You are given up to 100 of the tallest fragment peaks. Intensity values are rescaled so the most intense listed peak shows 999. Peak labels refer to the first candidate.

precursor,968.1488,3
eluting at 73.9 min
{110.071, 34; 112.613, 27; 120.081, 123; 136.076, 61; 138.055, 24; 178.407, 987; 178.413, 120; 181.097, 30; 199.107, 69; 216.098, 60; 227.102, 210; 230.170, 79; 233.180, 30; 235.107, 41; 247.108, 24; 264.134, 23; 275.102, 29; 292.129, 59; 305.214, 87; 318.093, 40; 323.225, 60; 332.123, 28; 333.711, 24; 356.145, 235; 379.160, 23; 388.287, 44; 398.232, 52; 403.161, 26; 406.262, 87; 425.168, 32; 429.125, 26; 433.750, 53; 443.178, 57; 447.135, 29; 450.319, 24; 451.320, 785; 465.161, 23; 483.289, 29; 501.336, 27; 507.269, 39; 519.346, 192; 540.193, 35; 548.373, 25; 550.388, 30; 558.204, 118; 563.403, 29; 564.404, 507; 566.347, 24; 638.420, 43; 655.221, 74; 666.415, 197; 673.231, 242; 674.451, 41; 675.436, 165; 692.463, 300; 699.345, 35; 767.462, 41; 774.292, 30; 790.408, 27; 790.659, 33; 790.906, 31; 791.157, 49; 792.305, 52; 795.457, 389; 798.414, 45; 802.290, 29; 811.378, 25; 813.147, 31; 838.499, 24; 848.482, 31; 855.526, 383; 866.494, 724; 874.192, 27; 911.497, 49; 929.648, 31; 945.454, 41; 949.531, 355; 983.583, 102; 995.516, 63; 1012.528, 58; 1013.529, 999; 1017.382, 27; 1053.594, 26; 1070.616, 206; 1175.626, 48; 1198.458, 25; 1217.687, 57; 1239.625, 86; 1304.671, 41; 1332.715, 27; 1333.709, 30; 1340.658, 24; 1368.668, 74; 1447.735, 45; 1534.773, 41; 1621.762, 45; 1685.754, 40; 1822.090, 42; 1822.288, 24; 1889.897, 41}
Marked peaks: 451.320 y(1)+ +K[TMTpro], 564.404 y(2)+ +L, 692.463 y(3)+ +Q, 855.526 y(4)+ +Y, 983.583 y(5)+ +Q, 1070.616 y(6)+ +S, 1217.687 y(7)+ +F, 1332.715 y(8)+ +D, 1447.735 y(9)+ +D, 1534.773 y(10)+ +S, 1889.897 y(13)+ +PEE, 945.454 y(13)++, 406.262 b(1)+ +[TMTpro]-T, 519.346 b(2)+ +L, 666.415 b(3)+ +F, 795.457 b(4)+ +E, 866.494 b(5)+ +A, 1013.529 b(6)+ +M[Oxidation], 1239.625 b(8)+ +PE, 1368.668 b(9)+ +E, 1685.754 b(12)+ +SDD, 674.451 y(3)-H2O+, 675.436 y(3)-NH3+, 838.499 y(4)-NH3+, 1053.594 y(6)-NH3+, 501.336 b(2)-H2O+, 848.482 b(5)-H2O+, 949.531 b(6)-CH4SO+, 995.516 b(6)-H2O+, 1175.626 b(8)-CH4SO+, 1304.671 b(9)-CH4SO+, 1621.762 b(12)-CH4SO+, 638.420 a(3)+, 767.462 a(4)+, 199.107 int(PE-CO), 216.098 int(SQ), 227.102 int(PE), 235.107 int(FS), 264.134 int(QY-CO), 292.129 int(QY), 318.093 int(SDD), 356.145 int(PEE), 379.160 int(SQY), 443.178 int(PEES), 447.135 int(ESDD), 465.161 int(SDDF), 558.204 int(PEESD), 673.231 int(PEESDD), 120.081 imm. F, 136.076 imm. Y, 305.214 intact tag, 1333.709 y(8)+ 13C
Best hit: [TMTpro]-TLFEAM[Oxidation]PEESDDFSQYQLK[TMTpro]
Est. probability: 0.99
Calculated mass: 2901.4239 Da
From protein: DNA excision repair protein ERCC-5 (ERCC5, P28715)
Protein positions: 217-235
Organism: Homo sapiens
Measured neutral mass: 2901.425 Da

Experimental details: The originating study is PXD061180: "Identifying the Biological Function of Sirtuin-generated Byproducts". The biological source of the sample is Homo sapiens. The sample: strain: HCT116; material: cell lysate; extract: soluble fraction after 48-58 °C heat gradient; multiplexed treatments: water control, O-acetyl-ADP-ribose, ADP-ribose, nicotinamide, NAD, AMP (1 mM each). Protease: trypsin. For these measurements the instrument was Orbitrap Fusion Lumos and fragmentation was done by HCD.